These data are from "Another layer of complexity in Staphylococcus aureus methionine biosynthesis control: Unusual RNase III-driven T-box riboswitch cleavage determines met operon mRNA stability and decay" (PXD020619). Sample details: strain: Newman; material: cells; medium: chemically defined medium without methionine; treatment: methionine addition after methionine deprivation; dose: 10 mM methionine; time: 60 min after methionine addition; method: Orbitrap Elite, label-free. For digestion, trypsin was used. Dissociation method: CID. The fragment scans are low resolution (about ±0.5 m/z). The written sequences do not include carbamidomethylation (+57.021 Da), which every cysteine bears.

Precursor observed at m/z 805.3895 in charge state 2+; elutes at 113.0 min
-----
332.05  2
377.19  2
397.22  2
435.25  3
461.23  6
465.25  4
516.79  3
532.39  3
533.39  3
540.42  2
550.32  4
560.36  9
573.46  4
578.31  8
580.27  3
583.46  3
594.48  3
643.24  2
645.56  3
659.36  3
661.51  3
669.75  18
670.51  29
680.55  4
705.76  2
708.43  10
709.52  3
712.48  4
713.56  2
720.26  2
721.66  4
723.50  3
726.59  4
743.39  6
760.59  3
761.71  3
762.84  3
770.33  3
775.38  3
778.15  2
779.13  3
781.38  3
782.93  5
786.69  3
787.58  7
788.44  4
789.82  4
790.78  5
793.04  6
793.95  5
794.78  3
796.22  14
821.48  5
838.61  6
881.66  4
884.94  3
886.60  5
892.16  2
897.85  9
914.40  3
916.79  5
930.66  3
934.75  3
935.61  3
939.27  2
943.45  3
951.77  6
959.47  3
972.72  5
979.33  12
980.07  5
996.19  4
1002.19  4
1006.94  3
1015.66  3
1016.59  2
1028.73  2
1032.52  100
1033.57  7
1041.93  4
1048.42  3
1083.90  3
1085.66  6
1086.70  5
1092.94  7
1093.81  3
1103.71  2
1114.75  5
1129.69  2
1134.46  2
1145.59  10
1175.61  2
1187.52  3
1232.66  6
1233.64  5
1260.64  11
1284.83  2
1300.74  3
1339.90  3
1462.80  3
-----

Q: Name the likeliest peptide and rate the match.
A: YSVDLPNLCIEMR
Chance of being right: 0.99

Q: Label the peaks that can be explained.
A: y8 1032.52 | p-H2O^2 796.22 | y10 1260.64 | y9 1145.59 | y5 708.43 | b5-H2O 560.36 | b5 578.31 | y8 M+1 1033.57 | y6 821.48 | b4 465.25 | a5 550.32 | y5 M+1 709.52 | y3 435.25 | b10 1175.61